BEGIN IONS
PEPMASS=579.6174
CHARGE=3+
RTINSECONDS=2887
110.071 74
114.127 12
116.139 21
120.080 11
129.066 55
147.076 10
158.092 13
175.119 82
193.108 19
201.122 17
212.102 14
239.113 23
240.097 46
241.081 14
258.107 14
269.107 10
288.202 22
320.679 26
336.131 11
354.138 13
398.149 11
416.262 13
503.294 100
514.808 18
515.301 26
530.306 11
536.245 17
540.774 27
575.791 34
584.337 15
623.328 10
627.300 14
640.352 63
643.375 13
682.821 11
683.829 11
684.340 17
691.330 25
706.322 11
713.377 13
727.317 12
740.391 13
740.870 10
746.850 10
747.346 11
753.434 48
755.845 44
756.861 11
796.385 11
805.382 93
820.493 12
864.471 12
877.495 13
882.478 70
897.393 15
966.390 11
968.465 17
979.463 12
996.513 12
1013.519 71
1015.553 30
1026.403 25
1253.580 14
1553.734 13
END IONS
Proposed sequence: EQLDTHMELHSQLR
Confidence in the match: 99%
Formula: C72H117N23O25S; Calculated monoisotopic mass: 1735.8312 Da; Matched intensity: 52%; Organism: Mus musculus; Observed mass: 1735.830 Da
Ions assigned: y1 175.119 | y2 288.202 | y3 416.262 | y4 503.294 | y5 640.352 | y5++ 320.679 | y6 753.434 | y7 882.478 | y8 1013.519 | y9++ 575.791 | y11++ 683.829 | b2 258.107 | y1-NH3 158.092 | y5-NH3 623.328 | y7-H2O 864.471 | b2-H2O 240.097 | b2-NH3 241.081 | b8-H2O 966.390 | int. TH 239.113 | int. HM 269.107 | int. DTH-H2O 336.131 | int. DTH 354.138 | int. HME 398.149 | H immonium 110.071

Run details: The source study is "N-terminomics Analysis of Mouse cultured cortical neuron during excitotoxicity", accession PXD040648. Derived from Mus musculus. Recorded for this sample: strain: C57BL/6; material: primary cortical neurons (embryonic, 7 days in vitro); medium: neurobasal medium with B27; extract: N-terminal peptide enrichment (TAILS); fraction: fraction 2. For digestion, trypsin was used. Instrument and fragmentation method: LTQ Orbitrap, HCD.